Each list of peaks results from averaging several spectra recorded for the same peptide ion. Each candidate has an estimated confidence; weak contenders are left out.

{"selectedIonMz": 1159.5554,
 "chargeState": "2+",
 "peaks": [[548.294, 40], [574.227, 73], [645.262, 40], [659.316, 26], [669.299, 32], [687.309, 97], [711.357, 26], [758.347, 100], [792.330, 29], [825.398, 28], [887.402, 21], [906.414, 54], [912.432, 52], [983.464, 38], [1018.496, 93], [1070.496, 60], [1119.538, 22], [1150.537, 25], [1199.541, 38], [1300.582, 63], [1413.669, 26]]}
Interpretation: LTDDEIAFITESASNYSNLSK (99%)
Mods: none
Elemental formula: C100H156N24O39
Monoisotopic mass: 2317.0962 Da
Cleavages seen: 12 of 20
Residues whose order the peaks leave open: L1-E5, S17-K21
Fragment assignments: 548.294 (y5); 574.227 (b5); 659.316 (a6); 669.299 (b6-H2O); 687.309 (b6); 711.357 (y6); 758.347 (b7); 825.398 (y7); 887.402 (b8-H2O); 912.432 (y8); 983.464 (y9); 1018.496 (b9); 1070.496 (y10); 1119.538 (b10); 1150.537 (precursor-H2O++); 1199.541 (y11); 1300.582 (y12); 1413.669 (y13)

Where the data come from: Species of origin: Zea mays. Ions fragmented via CID.